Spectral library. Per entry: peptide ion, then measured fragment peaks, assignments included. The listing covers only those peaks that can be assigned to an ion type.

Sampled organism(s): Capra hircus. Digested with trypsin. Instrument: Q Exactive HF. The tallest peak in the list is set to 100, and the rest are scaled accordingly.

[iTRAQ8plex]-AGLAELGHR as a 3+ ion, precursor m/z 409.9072
102.055 27 immonium E
110.071 34 immonium H
112.087 4 immonium R-17
143.118 7 int(GL-28)
156.593 3 y2(2+)
158.093 9 y1-17
167.093 7 int(GH-28)
171.113 3 int(GL)
173.093 8 int(AE-28)
175.119 45 y1
185.104 4 y3(2+)
195.087 14 int(GH)
201.087 6 int(AE)
241.647 3 y4(2+)
295.152 7 y2-17
297.163 8 y5-18(2+)
305.210 7 tag ion
312.179 8 y2
348.250 4 a1
352.172 10 y3-17
369.199 46 y3
376.246 47 b1
405.274 6 a2
433.268 100 b2
465.262 5 y4-17
482.283 41 y4
518.356 21 a3
546.352 32 b3
593.317 8 y5-18
594.310 4 y5-17
611.326 24 y5
617.392 12 b4
664.353 2 y6-18
682.367 23 y6
718.445 2 a5
746.433 4 b5
Chance of being right: 99%

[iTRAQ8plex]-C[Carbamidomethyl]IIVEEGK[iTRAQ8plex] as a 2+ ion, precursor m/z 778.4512
305.209 17 tag ion
437.248 22 a1
451.313 19 y1
465.240 100 b1
508.336 29 y2
550.330 29 a2
578.324 73 b2
619.363 6 y3-18
637.371 19 y3
663.413 18 a3
691.408 64 b3
748.404 5 y4-18
766.422 22 y4
790.474 31 b4
865.490 19 y5
919.526 18 b5
978.575 16 y6
1048.573 6 b6
1091.653 12 y7
1105.590 5 b7
Chance of being right: 99%

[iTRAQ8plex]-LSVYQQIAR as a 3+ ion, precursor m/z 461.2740
101.071 14 immonium Q
136.076 100 immonium Y
158.093 7 y1-17
175.119 20 y1
229.129 9 y2-17
246.157 10 y2
257.125 3 int(QQ)
292.130 9 int(YQ)
342.217 2 y3-17
359.241 9 y3
390.298 4 a1
418.293 31 b1
469.288 3 y4-18
470.274 5 y4-17
477.329 5 a2
505.325 25 b2
586.382 7 b3-18
598.330 13 y5-17
604.399 9 b3
615.359 21 y5
761.396 3 y6-17
778.420 16 y6
Chance of being right: 99%

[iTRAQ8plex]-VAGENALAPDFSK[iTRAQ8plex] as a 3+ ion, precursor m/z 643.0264
102.055 8 immonium E
185.092 27 int(PD-28)
187.071 8 int(GE)
213.087 66 int(PD)
235.108 6 int(FS)
244.094 4 int(EN)
301.114 8 int(GEN)
360.155 9 int(PDF)
372.152 12 int(AGEN)
376.279 9 a1
404.277 82 b1
440.249 3 y5-18(2+)
447.318 3 a2
449.252 12 y5(2+)
451.314 32 y1
475.315 39 b2
532.335 21 b3
538.346 41 y2
633.383 5 a4
661.379 50 b4
667.402 3 y3-18
685.415 38 y3
747.428 7 a5
775.421 94 b5
800.440 29 y4
818.463 23 a6
828.448 3 b6-18
846.458 100 b6
897.495 36 y5
931.552 5 a7
959.542 18 b7
968.529 5 y6
1030.580 7 b8
Chance of being right: 99%

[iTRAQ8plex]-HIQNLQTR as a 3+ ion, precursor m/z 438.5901
101.071 16 immonium Q
110.071 100 immonium H
112.087 2 immonium R-17
158.092 8 y1-17
175.119 20 y1
221.637 29 b1(2+)
230.113 3 int(QT)
242.151 4 int(IQ)
243.110 4 int(QN)
259.140 6 y2-17
276.167 7 y2
342.212 4 b3(2+)
356.193 7 int(IQN)
387.200 6 y3-17
399.230 5 b4(2+)
404.223 8 y3
414.273 20 a1
442.267 45 b1
517.311 11 y4
555.354 4 b2
614.325 4 y5-17
631.351 23 y5
741.404 4 y6-18
742.385 14 y6-17
759.410 23 y6
872.499 8 y7
Chance of being right: 99%